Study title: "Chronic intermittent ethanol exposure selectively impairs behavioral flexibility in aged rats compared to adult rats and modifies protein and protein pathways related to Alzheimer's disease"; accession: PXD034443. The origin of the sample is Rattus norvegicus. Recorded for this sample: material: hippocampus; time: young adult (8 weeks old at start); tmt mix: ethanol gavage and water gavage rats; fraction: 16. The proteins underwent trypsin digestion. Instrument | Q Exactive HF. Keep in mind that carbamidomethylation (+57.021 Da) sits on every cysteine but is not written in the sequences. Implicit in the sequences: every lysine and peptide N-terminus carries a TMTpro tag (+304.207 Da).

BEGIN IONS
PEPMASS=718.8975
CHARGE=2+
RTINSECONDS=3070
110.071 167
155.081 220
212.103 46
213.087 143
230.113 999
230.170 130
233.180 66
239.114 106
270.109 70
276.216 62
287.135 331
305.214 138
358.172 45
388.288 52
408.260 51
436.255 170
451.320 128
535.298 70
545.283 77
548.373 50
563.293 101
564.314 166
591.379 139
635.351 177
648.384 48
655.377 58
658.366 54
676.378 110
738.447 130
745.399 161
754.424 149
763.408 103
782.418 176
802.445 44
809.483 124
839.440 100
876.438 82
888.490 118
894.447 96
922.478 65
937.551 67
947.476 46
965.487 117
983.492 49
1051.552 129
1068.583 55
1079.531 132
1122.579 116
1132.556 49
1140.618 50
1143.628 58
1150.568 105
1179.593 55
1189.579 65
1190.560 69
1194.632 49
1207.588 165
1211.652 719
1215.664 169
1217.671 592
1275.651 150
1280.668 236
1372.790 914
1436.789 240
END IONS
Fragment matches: y1 +K at 451.320, y3 +GM[+15.9949] at 655.377, y4 +F at 802.445, b1 +M at 436.255, b2 +Q at 564.314, b3 +A at 635.351, b4 +F at 782.418, b5 +G at 839.440, y3-CH4SO at 591.379, y4-CH4SO at 738.447, y5-CH4SO at 809.483, b6-CH4SO at 922.478, a1 at 408.260, a4 at 754.424, precursor at 1436.789, tag ion at 305.214
Leading candidate: MQAFGM[+15.9949]K (very likely)
Mods: oxidation on M6
Elemental formula: C51[13C]14H107N11[15N]4O16S2
Monoisotopic mass: 1435.7813 Da
Error: -0.6 ppm
Matched intensity: 21%
Protein: D-3-phosphoglycerate dehydrogenase (Phgdh, O08651)
Position in protein: 164-170
Precursor neutral mass: 1435.780 Da
Order taken from the database: none